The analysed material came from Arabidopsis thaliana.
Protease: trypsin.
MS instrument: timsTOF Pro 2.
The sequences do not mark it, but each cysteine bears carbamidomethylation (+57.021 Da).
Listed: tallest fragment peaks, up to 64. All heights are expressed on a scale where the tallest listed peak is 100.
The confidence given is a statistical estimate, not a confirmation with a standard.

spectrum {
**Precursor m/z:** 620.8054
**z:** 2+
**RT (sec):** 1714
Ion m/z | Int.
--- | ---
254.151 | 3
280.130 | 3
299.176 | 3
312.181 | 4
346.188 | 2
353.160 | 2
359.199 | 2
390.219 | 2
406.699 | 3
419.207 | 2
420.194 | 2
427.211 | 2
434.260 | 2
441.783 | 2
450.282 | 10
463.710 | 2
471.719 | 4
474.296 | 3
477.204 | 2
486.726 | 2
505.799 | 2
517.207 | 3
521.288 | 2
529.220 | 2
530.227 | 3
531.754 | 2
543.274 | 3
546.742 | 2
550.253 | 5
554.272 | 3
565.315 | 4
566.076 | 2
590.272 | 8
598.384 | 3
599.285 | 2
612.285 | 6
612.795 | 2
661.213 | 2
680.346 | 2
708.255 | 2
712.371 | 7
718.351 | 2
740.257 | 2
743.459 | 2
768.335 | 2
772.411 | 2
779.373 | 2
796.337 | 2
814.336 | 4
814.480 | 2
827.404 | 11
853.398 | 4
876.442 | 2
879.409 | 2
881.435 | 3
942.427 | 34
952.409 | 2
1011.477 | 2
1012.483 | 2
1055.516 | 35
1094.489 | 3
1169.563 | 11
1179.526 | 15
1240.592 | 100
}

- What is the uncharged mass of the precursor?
  M = (m/z − 1.00728) × 2 = 1239.596 Da.

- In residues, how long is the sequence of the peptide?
  Residue count: 10.

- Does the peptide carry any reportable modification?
  Yes. The peptide carries the following: deamidation on N4.

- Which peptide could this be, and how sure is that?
  ANLN(+0.98)DFDRFK [0.99]

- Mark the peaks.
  {"299.176": "b3", "450.282": "y3", "471.719": "y7^2", "529.220": "b5", "565.315": "y4", "612.285": "precursor-17^2", "712.371": "y5", "827.404": "y6", "942.427": "y7", "1055.516": "y8", "1094.489": "b9", "1169.563": "y9", "1240.592": "precursor"}

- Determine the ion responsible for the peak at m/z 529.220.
  m/z 529.220 is assigned as b5, that is, the first 5 residues (ANLND), charge 1+.

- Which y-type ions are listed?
  y3, y4, y5, y6, y7, y8 and y9.